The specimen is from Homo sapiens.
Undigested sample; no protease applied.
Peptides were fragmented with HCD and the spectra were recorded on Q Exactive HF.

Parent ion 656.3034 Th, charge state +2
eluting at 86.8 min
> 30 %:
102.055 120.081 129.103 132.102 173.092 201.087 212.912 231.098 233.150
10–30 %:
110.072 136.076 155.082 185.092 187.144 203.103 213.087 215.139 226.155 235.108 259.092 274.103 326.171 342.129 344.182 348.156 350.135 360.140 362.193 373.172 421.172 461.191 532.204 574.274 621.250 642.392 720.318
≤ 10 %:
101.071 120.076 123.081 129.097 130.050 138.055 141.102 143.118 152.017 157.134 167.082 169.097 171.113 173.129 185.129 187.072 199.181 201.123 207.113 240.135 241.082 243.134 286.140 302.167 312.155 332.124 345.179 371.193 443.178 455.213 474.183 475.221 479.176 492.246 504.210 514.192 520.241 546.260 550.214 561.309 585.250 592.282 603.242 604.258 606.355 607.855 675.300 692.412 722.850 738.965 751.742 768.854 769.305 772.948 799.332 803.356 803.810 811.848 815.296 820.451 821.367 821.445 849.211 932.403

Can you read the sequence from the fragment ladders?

Since the precursor at m/z 656.3034 has charge 2+, its neutral mass is 1310.592 Da.

y series, reading in from the C-terminus, initial value water plus a proton (19.018):
y1 132.102: +113.084 = L/I
y2 233.150: +101.048 = T
y3 362.193: +129.043 = E
y5 592.282: +230.089 = a gap consistent with E + T, or M + V
End of the y ladder to MH+: 719.32 = an unread stretch

From a start of one proton (1.007), the b ions read from the N-terminal end:
b2 201.087: +200.080 = a gap consistent with A + E, or C + P
b3 348.156: +147.069 = F
b5 550.214: +202.058 = a gap consistent with A + M, or C + V, or D + S
b6 621.250: +71.036 = A
b7 720.318: +99.068 = V
b8 821.367: +101.049 = T

b 821.367 plus y 362.193 differs from the neutral mass plus two protons by 129.05 = E

Result: {200.080}F{202.058}AVTEETL, incomplete where a mass is shown. Any L could be I.

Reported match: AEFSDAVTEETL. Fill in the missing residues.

200.080 Da is AE, whose residues add up to 200.080.
202.058 Da is SD, whose residues add up to 202.059.
Its calculated mass is 1310.588 Da, and the precursor gives 1310.592.

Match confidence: 0.99
Assigned peaks:
* 233.150 = y2
* 132.102 = y1
* 201.087 = b2
* 120.081 = immonium F
* 231.098 = internal-TE
* 173.092 = a2
* 102.055 = immonium E
* 360.140 = internal-TEE
* 213.087 = internal-TE-H2O
* 203.103 = internal-TE-CO
* 215.139 = y2-H2O
* 344.182 = y3-H2O
* 461.191 = internal-TEET
* 621.250 = b6
* 350.135 = internal-FSD
* 421.172 = internal-FSDA
* 574.274 = y5-H2O
* 274.103 = internal-SDA
* 373.172 = internal-SDAV
* 259.092 = internal-EE
* 362.193 = y3
* 348.156 = b3
* 720.318 = b7
* 342.129 = internal-TEE-H2O
* 532.204 = b5-H2O
* 235.108 = internal-FS
* 550.214 = b5
* 201.123 = internal-VT
* 187.072 = internal-DA
* 171.113 = internal-AV
* 332.124 = internal-FSD-H2O
* 803.356 = b8-H2O
* 603.242 = b6-H2O
* 592.282 = y5
* 143.118 = internal-AV-CO
* 821.367 = b8
* 207.113 = internal-FS-CO
* 286.140 = internal-DAV
* 173.129 = internal-VT-CO
* 241.082 = internal-EE-H2O
* 932.403 = b9-H2O
* 479.176 = internal-EFSD